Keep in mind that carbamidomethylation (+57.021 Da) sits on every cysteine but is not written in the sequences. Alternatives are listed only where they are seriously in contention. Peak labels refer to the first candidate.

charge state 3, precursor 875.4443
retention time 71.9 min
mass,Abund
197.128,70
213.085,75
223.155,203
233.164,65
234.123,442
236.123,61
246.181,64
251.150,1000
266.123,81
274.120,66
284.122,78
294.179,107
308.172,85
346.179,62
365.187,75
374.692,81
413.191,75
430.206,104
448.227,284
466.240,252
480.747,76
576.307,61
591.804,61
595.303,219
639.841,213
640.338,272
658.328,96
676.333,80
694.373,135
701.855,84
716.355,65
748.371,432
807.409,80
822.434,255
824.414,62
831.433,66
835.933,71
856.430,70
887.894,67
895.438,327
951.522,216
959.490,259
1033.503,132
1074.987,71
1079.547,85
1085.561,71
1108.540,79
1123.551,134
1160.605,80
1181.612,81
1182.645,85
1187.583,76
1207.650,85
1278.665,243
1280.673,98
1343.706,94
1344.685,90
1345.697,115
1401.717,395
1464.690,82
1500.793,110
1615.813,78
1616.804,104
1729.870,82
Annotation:
| m/z | ion |
|---|---|
| 294.179 | y2 |
| 595.303 | y5 |
| 694.373 | y6 |
| 822.434 | y7 |
| 959.490 | y8 |
| 1344.685 | y13 |
| 1401.717 | y14 |
| 1500.793 | y15 |
| 1615.813 | y16 |
| 1079.547 | y21++ |
| 251.150 | b2 |
| 308.172 | b3 |
| 365.187 | b4 |
| 466.240 | b5 |
| 748.371 | b8 |
| 374.692 | b8++ |
| 895.438 | b9 |
| 448.227 | b9++ |
| 1123.551 | b11 |
| 856.430 | y17-NH3++ |
| 824.414 | b18-NH3++ |
| 223.155 | a2 |
| 266.123 | int. HQ |
| 430.206 | int. PANF |
| 1345.697 | y13 iso1 |
| 1616.804 | y16 iso1 |
Best hit: LHGGTPANFLDVGGGATVHQVTEAFK as its M+1 isotope (very likely, 90%)
PTMs: none | Calculated monoisotopic mass: 2622.3190 Da | Cleavages seen: 15 of 25 | Protein match: Succinate--CoA ligase [ADP-forming] subunit beta, mitochondrial (SUCLA2, Q9P2R7) | Residues: 337-362 | Organism: Homo sapiens

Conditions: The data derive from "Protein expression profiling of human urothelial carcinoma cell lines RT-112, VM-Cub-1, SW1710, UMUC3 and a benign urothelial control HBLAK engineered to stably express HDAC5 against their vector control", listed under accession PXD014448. Species sampled: Homo sapiens. Conditions of this sample: strain: UM-UC-3; material: cultured cells; genotype: HDAC5 overexpression (lentiviral); health: urothelial carcinoma; medium: DMEM GlutaMAX with 10% fetal calf serum. Proteins were proteolysed with trypsin. Fragment spectra were generated by HCD and measured on Q Exactive.